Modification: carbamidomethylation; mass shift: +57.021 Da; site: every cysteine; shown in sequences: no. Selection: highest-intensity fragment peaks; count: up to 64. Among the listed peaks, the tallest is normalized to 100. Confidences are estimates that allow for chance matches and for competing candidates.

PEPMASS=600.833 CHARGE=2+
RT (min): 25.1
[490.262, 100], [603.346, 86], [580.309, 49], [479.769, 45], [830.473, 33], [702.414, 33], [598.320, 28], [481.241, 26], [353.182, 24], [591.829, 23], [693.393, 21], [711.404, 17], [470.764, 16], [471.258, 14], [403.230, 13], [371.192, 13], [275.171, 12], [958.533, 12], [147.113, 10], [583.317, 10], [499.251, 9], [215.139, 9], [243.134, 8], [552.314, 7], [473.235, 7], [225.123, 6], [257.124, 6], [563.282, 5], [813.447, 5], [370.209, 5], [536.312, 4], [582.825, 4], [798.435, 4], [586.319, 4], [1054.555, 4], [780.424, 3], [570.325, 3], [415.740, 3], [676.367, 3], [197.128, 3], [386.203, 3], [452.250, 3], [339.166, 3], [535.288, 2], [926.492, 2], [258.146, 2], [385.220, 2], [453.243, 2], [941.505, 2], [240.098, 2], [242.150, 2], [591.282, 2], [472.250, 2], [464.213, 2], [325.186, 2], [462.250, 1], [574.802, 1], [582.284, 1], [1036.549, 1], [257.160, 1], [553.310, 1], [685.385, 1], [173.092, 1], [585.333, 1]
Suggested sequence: ELQQVISQQK
Certainty: 99%
Modified residues: none; Formula: C51H89N15O18; Monoisotopic mass: 1199.6510 Da
Assignments: y1 = 147.113, y2 = 275.171, y3 = 403.230, y4 = 490.262, y5 = 603.346, y6 = 702.414, y7 = 830.473, y7^2+ = 415.740, y8 = 958.533, y8^2+ = 479.769, y9^2+ = 536.312, b2 = 243.134, b3 = 371.192, b4 = 499.251, b5 = 598.320, b6 = 711.404, b7 = 798.435, b8 = 926.492, b9 = 1054.555, y2-H2O = 257.160, y2-NH3 = 258.146, y3-H2O = 385.220, y3-NH3 = 386.203, y4-H2O = 472.250, y4-NH3 = 473.235, y5-H2O = 585.333, y5-NH3 = 586.319, y6-NH3 = 685.385, y7-NH3 = 813.447, y8-NH3 = 941.505, y8-H2O^2+ = 470.764, y8-NH3^2+ = 471.258, b2-H2O = 225.123, b3-H2O = 353.182, b4-H2O = 481.241, b5-H2O = 580.309, b6-H2O = 693.393, b7-H2O = 780.424, b9-H2O = 1036.549, a2 = 215.139, a5 = 570.325, prec-H2O^2+ = 591.829, int. LQ = 242.150, int. QQ = 257.124, int. LQQ = 370.209

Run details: Sample details: run type: standard. Ion dissociation was performed by HCD. Sample: chemically synthesised peptides.